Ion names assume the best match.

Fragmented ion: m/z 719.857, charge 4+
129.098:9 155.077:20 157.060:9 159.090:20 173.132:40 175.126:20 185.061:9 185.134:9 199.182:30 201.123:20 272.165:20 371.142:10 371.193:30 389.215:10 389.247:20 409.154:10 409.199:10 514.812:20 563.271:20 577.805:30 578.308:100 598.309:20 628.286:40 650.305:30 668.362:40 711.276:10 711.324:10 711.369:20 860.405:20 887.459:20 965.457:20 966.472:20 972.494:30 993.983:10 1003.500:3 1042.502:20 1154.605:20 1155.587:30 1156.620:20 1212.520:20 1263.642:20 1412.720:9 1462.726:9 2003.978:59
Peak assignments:
y17: 2003.978
a2: 173.132
b7-18: 628.286
y6: 650.305
immonium W: 159.090
b2: 201.123
b3: 272.165
y5: 563.271
y11: 1263.642
y17-17^2: 993.983
y3: 389.215
Top candidate: TVAADSTLNPTWNEIHYLTVSSSNQK, highly likely, 90%
Chemical formula: C125H194N34O44
Intensity explained: 30%
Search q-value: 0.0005
Neutral mass: 2875.399 Da
Stretches of unproven order: T1-V2, A4-N9, P10-I15, H16-V20, N24-K26

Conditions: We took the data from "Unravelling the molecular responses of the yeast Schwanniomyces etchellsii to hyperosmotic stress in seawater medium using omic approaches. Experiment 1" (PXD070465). Conditions of this sample: organism: Schwanniomyces etchellsii; strain: CECT 11406; material: yeast cells. Proteins were digested with trypsin. What were the spectra measured on? TripleTOF 6600+.